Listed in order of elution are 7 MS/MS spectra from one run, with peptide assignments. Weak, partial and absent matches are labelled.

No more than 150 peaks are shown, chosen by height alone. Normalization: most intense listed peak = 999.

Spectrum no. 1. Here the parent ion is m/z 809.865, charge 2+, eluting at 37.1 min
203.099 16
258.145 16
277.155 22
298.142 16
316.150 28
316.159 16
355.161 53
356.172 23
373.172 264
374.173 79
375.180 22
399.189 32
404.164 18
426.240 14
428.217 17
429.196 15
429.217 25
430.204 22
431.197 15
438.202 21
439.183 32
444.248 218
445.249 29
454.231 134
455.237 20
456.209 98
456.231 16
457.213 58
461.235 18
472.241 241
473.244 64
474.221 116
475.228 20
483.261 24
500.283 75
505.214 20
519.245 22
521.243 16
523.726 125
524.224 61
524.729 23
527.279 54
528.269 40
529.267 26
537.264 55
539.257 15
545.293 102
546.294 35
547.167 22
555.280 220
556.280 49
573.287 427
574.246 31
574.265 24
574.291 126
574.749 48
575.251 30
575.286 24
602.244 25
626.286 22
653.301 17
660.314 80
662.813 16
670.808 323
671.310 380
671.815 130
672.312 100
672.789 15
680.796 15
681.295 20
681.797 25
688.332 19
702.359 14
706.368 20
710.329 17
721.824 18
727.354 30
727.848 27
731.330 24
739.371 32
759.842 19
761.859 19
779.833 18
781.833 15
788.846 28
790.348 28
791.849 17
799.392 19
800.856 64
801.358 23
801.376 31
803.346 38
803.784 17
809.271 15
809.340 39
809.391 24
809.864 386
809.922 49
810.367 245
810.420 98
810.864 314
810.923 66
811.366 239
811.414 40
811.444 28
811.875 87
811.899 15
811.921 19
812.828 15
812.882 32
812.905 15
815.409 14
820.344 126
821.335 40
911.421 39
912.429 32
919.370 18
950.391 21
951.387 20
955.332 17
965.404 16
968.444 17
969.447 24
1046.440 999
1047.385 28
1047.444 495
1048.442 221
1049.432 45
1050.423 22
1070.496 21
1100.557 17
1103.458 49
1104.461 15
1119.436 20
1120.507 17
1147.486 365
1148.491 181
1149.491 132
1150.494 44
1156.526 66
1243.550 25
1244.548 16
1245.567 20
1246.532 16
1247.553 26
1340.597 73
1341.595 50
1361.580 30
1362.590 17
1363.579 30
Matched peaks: none
First choice: unidentified
Neutral mass: 1617.715 Da

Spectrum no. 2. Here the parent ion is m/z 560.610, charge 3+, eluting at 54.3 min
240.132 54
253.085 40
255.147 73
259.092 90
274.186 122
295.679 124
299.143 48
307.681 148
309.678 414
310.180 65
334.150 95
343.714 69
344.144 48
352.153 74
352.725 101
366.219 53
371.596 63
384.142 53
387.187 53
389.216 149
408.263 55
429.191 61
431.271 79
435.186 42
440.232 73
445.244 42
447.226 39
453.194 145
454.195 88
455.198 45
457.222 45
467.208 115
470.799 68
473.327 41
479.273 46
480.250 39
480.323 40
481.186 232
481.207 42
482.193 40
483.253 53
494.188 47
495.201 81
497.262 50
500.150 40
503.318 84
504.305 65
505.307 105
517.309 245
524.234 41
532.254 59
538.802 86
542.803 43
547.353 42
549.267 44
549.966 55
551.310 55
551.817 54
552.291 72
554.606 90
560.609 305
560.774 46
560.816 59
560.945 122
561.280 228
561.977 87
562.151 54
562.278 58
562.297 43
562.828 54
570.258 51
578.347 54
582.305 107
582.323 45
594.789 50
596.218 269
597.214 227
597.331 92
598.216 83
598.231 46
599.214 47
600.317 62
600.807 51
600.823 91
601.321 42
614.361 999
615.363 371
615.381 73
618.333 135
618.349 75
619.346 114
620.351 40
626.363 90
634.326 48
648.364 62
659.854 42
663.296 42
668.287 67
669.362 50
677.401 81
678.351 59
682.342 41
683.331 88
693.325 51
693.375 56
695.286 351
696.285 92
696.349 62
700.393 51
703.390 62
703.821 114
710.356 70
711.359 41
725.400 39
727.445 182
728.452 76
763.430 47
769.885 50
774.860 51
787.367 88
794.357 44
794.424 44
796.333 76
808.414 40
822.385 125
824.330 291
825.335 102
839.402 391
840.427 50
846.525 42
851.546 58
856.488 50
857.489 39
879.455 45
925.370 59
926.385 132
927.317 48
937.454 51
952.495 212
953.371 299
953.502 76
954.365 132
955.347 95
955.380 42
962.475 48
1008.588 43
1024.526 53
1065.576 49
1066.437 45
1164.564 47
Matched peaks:
y5: 614.36
y5 13C: 615.36
b6: 695.29
precursor^3: 560.61
b8: 953.37
b7: 824.33
b5: 596.22
y4: 517.31
b4: 481.19
precursor^3 13C2: 561.28
y6: 727.45
y3: 389.22
y5^2: 307.68
a4: 453.19
y2: 274.19
precursor^3 13C: 560.95
b12^2: 703.82
b7 13C: 825.34
y5-17: 597.33
b6 13C: 696.29
y10^2 13C: 600.82
precursor-18^3: 554.61
a4 13C: 454.20
y6 13C: 728.45
a7: 796.33
y10^2: 600.32
a8: 925.37
y7: 856.49
int. DVE: 344.14
b9: 1066.44
a4 13C2: 455.20
y9^2: 542.80
int. HDVE: 481.21
y10^2 13C2: 601.32
b4 13C: 482.19
y7 13C: 857.49
y12^2: 725.40
First choice: C(pyrocam)SLHDVEELPKDVR, 0.70
Neutral mass: 1678.808 Da

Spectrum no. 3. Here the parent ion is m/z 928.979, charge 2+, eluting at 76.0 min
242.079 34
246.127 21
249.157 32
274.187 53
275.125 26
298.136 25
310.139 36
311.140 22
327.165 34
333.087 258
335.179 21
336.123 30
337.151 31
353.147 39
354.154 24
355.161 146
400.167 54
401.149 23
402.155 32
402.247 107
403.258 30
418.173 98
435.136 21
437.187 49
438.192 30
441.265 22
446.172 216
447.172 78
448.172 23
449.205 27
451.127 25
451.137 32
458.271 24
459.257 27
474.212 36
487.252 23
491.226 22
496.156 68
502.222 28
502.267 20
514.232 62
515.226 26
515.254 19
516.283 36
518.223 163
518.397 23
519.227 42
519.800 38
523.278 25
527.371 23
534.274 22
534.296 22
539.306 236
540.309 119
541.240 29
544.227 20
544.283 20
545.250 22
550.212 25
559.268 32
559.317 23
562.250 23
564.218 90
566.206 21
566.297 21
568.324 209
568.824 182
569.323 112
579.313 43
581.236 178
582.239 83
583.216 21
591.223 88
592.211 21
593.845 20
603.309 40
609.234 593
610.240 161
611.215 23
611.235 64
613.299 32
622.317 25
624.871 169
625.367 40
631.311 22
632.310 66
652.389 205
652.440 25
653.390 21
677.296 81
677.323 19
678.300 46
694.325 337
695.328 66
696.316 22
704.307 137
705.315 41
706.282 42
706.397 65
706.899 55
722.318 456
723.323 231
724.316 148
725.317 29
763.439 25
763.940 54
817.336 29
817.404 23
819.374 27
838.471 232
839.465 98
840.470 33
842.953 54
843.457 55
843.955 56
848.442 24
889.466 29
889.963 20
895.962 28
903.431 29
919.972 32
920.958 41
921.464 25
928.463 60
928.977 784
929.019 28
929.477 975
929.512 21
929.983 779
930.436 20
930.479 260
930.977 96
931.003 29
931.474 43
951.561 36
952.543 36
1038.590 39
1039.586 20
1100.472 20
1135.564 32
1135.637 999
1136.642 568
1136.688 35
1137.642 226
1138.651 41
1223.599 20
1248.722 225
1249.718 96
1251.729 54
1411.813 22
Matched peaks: none
First choice: not identified
Neutral mass: 1855.943 Da

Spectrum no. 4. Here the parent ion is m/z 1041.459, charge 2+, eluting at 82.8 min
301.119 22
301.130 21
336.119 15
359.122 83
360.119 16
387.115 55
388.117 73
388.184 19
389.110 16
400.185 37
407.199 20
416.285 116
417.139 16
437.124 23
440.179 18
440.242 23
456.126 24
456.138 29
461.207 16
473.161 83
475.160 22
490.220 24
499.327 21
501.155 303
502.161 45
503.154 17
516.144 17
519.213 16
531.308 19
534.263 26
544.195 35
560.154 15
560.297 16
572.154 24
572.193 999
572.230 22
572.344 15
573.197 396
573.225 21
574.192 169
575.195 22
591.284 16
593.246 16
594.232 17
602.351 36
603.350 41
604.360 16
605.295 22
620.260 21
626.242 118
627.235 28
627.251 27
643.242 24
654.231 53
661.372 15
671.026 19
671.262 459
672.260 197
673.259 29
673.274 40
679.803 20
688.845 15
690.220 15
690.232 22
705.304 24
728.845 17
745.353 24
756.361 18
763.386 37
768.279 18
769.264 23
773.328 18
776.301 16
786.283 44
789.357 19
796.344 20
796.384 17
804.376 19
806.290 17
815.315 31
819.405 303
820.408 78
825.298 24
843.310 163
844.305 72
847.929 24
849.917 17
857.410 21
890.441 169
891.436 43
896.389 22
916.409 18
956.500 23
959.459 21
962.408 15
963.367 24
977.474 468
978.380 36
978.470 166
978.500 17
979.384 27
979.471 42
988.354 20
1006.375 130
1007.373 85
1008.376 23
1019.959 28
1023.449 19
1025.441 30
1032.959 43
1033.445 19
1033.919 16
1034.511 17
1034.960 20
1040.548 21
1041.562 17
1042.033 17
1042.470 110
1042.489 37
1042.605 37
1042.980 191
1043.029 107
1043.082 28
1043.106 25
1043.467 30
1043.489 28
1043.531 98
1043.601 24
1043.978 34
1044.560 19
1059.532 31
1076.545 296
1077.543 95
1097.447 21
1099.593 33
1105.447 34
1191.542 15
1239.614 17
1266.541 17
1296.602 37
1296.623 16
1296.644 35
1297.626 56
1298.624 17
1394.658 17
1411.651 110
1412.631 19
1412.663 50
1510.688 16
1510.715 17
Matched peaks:
b5: 572.19
y10: 977.47
b6: 671.26
b5 13C: 573.20
b4: 501.16
y8: 819.41
y11: 1076.55
b6 13C: 672.26
y9: 890.44
y10 13C: 978.47
b8: 843.31
b9: 1006.38
y4: 416.29
y14: 1411.65
y11 13C: 1077.54
b9 13C: 1007.37
a4: 473.16
a3: 359.12
y8 13C: 820.41
b3: 387.12
b6-17: 654.23
y14 13C: 1412.66
b4 13C: 502.16
b7: 786.28
y9 13C: 891.44
precursor-17^2: 1032.96
y10 13C2: 979.47
int. NAVD: 400.19
y6: 602.35
a9: 978.38
y13: 1296.64
a5: 544.20
b10: 1105.45
a8: 815.32
b6 13C2: 673.26
a9 13C: 979.38
y7-17: 745.35
b8-18: 825.30
b7-17: 769.26
b9 13C2: 1008.38
int. WN: 301.13
y10-18: 959.46
b9-18: 988.35
y5: 531.31
b7-18: 768.28
y12: 1239.61
y15: 1510.72
int. DGY: 336.12
First choice: C(pyrocam)GWNAVDGYVSAGC(cam)ADGLVK, 0.70
Neutral mass: 2080.903 Da

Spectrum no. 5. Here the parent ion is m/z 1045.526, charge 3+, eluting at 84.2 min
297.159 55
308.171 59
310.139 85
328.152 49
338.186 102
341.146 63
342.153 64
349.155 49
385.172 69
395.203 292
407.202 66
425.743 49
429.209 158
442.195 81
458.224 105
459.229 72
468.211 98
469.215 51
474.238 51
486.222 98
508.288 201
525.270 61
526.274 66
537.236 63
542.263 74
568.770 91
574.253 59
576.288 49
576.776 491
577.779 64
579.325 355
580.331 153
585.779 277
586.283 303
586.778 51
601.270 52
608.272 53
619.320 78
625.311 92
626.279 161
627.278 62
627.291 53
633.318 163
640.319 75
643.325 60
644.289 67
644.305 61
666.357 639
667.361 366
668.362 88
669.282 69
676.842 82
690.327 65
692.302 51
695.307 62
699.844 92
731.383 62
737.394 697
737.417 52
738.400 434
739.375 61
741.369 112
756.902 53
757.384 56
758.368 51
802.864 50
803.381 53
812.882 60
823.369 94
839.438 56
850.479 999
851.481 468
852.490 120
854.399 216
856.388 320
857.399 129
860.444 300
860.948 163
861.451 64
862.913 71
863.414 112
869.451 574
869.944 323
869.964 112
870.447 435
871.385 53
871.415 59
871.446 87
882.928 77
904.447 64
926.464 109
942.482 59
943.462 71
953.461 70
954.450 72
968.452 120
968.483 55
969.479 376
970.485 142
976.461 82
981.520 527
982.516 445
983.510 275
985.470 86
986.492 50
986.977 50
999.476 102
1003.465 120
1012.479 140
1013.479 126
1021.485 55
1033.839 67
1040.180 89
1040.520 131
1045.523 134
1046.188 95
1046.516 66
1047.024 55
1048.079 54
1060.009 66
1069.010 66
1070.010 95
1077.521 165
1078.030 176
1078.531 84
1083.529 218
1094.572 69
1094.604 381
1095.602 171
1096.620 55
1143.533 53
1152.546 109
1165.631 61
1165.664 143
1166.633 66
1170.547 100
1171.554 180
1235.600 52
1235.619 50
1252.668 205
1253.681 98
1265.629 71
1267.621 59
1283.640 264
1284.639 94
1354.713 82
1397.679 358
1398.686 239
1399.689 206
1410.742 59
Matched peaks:
y8: 850.48
y7: 737.39
y6: 666.36
y17^2: 869.45
y9: 981.52
y8 13C: 851.48
y9 13C: 982.52
y7 13C: 738.40
y10: 1094.60
y6 13C: 667.36
y17-18^2: 860.44
y3: 395.20
y12: 1252.67
y4: 508.29
y10 13C: 1095.60
y17-18^2 13C: 860.95
y8 13C2: 852.49
y18^2: 926.46
y2: 338.19
int. PETGT: 486.22
y12 13C: 1253.68
y6 13C2: 668.36
int. PET-18: 310.14
int. NPET: 442.20
int. PETG: 385.17
y11 13C: 1166.63
y17-18^2 13C2: 861.45
int. NPE: 341.15
y11: 1165.63
y14: 1410.74
int. PET: 328.15
y8^2: 425.74
First choice: FIEHQIDVN(deam)ALNPETGTSALMLAASLGYR with an M+2 precursor, 0.40 / FIEHQIDVNALN(deam)PETGTSALMLAASLGYR with an M+2 precursor, 0.30 / FIEHQIDVNALNPETGTSALMLAASLGYR with an M+3 precursor, 0.10 / FIEHQ(deam)IDVNALNPETGTSALMLAASLGYR with an M+2 precursor, 0.10
Deamidation and a 13C precursor both add about 1 Da.
Neutral mass: 3133.556 Da (M+2 peak)

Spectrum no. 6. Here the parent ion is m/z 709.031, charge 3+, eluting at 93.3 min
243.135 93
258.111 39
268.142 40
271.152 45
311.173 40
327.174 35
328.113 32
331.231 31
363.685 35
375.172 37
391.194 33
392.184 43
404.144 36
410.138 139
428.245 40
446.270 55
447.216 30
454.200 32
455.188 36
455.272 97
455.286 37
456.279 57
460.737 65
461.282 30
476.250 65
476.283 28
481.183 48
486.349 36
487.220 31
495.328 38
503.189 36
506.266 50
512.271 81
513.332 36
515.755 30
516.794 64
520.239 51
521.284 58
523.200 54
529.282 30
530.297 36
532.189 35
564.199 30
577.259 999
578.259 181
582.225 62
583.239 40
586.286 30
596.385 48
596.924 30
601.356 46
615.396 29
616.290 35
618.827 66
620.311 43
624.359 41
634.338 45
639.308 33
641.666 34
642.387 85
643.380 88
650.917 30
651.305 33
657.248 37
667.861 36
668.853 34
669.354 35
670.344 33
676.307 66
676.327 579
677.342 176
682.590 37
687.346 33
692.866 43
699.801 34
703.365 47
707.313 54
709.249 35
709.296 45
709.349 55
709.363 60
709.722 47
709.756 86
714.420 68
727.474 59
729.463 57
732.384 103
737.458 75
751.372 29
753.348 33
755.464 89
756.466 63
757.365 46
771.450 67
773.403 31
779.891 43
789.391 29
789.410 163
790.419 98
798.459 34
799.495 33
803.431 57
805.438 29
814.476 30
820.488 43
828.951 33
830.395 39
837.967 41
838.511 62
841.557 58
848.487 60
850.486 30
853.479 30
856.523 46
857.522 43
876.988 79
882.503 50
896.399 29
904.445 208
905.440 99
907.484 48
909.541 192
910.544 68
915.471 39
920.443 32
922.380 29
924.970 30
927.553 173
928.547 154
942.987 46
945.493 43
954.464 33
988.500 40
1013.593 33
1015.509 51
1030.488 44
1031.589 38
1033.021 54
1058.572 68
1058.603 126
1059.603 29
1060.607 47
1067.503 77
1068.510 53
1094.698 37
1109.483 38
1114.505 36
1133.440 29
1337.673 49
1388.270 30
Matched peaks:
y5: 577.26
y6: 676.33
y8: 904.45
b8-18: 909.54
y5 13C: 578.26
b8: 927.55
y7: 789.41
int. MYD: 410.14
b9: 1058.60
y7 13C: 790.42
b8-18^2: 455.27
b2: 243.14
b6: 755.46
b5: 642.39
b4-17: 512.27
y9: 1067.50
b6-18: 737.46
b8-18 13C: 910.54
b6 13C: 756.47
b7-18: 838.51
a6: 727.47
b9-17^2: 521.28
b14^2: 803.43
y9 13C: 1068.51
y4: 520.24
precursor-17^3: 703.37
b7: 856.52
int. YDL: 392.18
b7 13C: 857.52
b11^2 13C: 669.35
b11^2: 668.85
y3: 391.19
b9 13C: 1059.60
First choice: ELTK(cam)LLTAMYDLVGETDR, 0.70
Neutral mass: 2124.071 Da

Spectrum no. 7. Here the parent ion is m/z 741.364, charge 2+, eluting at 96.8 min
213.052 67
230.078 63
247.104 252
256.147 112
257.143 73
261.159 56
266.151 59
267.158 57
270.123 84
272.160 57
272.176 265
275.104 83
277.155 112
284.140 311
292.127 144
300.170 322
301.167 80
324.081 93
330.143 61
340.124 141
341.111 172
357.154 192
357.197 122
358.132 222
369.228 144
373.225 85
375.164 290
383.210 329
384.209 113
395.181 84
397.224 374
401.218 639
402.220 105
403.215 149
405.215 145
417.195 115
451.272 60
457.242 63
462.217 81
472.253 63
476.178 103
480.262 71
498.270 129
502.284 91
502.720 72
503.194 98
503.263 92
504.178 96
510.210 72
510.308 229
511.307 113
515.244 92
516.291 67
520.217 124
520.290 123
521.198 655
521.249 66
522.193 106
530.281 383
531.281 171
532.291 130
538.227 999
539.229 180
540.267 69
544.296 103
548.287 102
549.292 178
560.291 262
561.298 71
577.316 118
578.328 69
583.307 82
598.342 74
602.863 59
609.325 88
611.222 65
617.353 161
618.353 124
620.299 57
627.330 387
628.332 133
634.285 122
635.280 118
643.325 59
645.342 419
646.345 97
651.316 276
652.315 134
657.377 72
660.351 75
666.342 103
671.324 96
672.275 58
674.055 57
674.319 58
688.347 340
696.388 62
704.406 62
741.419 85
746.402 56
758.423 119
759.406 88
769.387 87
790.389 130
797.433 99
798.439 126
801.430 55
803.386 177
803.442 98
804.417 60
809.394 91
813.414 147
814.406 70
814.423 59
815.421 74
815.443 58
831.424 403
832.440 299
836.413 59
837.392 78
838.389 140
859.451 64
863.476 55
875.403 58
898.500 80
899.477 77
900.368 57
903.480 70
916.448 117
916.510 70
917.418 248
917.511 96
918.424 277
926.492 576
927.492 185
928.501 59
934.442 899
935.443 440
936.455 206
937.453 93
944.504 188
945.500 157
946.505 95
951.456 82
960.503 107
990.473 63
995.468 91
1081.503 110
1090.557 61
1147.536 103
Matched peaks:
y4: 538.23
y7: 934.44
y4-17: 521.20
b3: 401.22
b7-18: 926.49
y7 13C: 935.44
b5: 645.34
b6: 831.42
b5-18: 627.33
b4-18: 530.28
int. PWI: 397.22
int. PWIYQ: 688.35
b3-18: 383.21
b2: 300.17
int. PW: 284.14
y3: 375.16
y7-17 13C: 918.42
y5: 651.32
a2: 272.18
int. PWIY: 560.29
y2: 247.10
y7-17: 917.42
y3-17: 358.13
y3-18: 357.15
b7: 944.50
b7-18 13C: 927.49
y4 13C: 539.23
b4-18 13C: 531.28
b7 13C: 945.50
b6-18: 813.41
int. IYQ: 405.22
y5 13C: 652.32
b5-18 13C: 628.33
y4-18: 520.22
a4: 520.29
y5-17: 634.29
int. IY: 277.16
int. PW-28: 256.15
y8: 1081.50
b3 13C: 402.22
int. FPWI: 544.30
b4: 548.29
b5 13C: 646.35
b7 13C2: 946.51
a3: 373.23
y6: 837.39
int. PWIY 13C: 561.30
a7: 916.51
y2-17: 230.08
b6-18 13C: 814.42
b7-18 13C2: 928.50
First choice: LWTFPWIYQNN, 0.99
Intensity explained: 58%; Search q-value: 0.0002; Neutral mass: 1480.713 Da

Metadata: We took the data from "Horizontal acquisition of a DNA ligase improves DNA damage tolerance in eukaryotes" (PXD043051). The specimen is from Adineta vaga. Bdelloid rotifer Adineta vaga was exposed to X-ray radiation and its soluble proteome was compared with non-irradiated animals at several times after irradiation. The aim was to find proteins induced by ionizing radiation, such as a horizontally acquired DNA ligase. Sample conditions: material: whole animal soluble protein extract. Digestion of the proteins employed trypsin. These spectra were measured on timsTOF Pro.